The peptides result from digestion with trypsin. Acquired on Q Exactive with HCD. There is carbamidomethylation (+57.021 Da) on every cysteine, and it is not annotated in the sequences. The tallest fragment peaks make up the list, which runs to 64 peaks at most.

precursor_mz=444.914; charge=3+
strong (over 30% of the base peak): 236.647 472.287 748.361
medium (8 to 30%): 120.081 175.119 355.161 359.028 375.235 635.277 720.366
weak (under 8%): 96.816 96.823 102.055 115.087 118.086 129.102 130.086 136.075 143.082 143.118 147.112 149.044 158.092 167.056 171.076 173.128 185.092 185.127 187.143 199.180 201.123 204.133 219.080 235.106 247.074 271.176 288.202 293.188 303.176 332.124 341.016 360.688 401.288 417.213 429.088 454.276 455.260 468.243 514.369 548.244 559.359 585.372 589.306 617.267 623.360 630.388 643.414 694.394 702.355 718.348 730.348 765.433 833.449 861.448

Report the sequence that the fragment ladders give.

The precursor's neutral mass is 1331.720 Da, given m/z 444.914 and charge 3+.

y ladder as read from the C-terminus, with water plus a proton (19.018) as the base:
y1 175.119: +156.101 = R
y2 288.202: +113.083 = L/I
y3 375.235: +87.033 = S
y4 472.287: +97.052 = P
y5 585.372: +113.085 = L/I
Intact peptide (MH+) less the final y ion: 747.36 = unidentified residues

b ladder, starting at 1.007 for a proton, read from the N-terminus:
b? 548.244: +547.237 = unidentified residues
b? 635.277: +87.033 = S
b? 748.361: +113.084 = L/I
b? 861.448: +113.087 = L/I

So far the sequence reads [gap 547.237]SLLPSLR, with masses in place of the unread parts. L stands for leucine or isoleucine, which have the same mass.

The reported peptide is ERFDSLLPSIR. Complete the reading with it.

ERFD weighs 547.239, for the gap of 547.237.
Peptide mass: 1331.720 Da (calculated).

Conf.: very strong, 99%
What each peak is:
175.12 y1
288.20 y2
375.24 y3
472.29 y4
236.65 y4++
585.37 y5
293.19 y5++
548.24 b4
635.28 b5
748.36 b6
861.45 b7
158.09 y1-NH3
271.18 y2-NH3
454.28 y4-H2O
455.26 y4-NH3
617.27 b5-H2O
730.35 b6-H2O
102.06 a1
720.37 a6
833.45 a7
173.13 internal SL-CO
185.09 internal PS
201.12 internal SL
120.08 F immonium